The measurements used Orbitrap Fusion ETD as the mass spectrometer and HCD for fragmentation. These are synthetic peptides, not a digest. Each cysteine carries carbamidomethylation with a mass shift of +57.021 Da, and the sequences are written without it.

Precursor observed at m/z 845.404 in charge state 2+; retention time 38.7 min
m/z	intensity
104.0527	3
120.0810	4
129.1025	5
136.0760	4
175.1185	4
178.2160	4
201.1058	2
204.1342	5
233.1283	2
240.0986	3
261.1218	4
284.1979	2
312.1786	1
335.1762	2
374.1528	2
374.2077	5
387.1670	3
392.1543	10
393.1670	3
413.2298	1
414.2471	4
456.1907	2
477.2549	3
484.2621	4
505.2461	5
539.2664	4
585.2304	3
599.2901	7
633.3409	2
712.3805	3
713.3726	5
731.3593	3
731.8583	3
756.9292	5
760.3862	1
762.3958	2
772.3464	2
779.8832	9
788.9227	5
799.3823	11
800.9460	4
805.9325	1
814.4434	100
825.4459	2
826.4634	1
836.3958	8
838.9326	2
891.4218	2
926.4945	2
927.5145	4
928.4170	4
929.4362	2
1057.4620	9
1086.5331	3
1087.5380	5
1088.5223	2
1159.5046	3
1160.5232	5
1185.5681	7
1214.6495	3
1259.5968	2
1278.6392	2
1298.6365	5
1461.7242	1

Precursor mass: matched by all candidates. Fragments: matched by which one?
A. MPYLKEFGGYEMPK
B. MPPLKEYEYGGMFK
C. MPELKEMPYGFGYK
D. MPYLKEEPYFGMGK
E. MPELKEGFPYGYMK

D, that is, MPYLKEEPYFGMGK.

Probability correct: 0.99
Interpreted peaks:
104.0527: imm. M
120.0810: imm. F
129.1025: y(1)-H2O
136.0760: imm. Y
201.1058: a(2)
204.1342: y(2)
335.1762: y(3)
374.1528: b(3)-H2O
374.2077: internal PYL
392.1543: b(3)
456.1907: y(8)-NH3++
477.2549: a(4)
505.2461: b(4)
539.2664: y(5)
633.3409: b(5)
731.3593: y(12)++
731.8583: y(12)++ isotope
760.3862: internal PYLKEE
762.3958: b(6)
772.3464: b(13)++
779.8832: y(13)++
799.3823: y(7)
836.3958: parent-H2O++
891.4218: b(7)
928.4170: y(8)
929.4362: y(8) isotope
1057.4620: y(9)
1185.5681: y(10)
1298.6365: b(10)
1461.7242: y(12)